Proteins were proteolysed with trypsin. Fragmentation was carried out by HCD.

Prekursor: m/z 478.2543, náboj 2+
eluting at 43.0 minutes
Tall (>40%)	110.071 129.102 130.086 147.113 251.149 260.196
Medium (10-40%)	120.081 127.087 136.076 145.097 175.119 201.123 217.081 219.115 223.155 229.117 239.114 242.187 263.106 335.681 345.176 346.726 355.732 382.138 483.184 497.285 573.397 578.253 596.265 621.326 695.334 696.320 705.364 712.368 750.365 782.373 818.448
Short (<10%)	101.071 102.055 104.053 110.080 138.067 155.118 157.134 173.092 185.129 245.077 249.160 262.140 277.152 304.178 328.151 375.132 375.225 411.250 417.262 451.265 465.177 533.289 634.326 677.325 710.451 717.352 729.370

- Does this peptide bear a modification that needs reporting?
  Yes: carbamidomethylation on C4.

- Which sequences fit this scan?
  HLAC(cam)VDLK (99%)

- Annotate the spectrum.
  imm(H) 110.071
y1-18 129.102
y1-17 130.086
y1 147.113
a2 223.155
y2-18 242.187
b2 251.149
y2 260.196
b3-18 304.178
int. C(cam)VD 375.132
y3 375.225
y5 634.326
b6 696.320
y6 705.364
y7 818.448
Further peaks fit a co-eluting peptide: DEHTIVIK, 2+, precursor 477.77. Ions: b2 245.077, b3 382.138, b4 483.184, y5 573.397, b6 695.334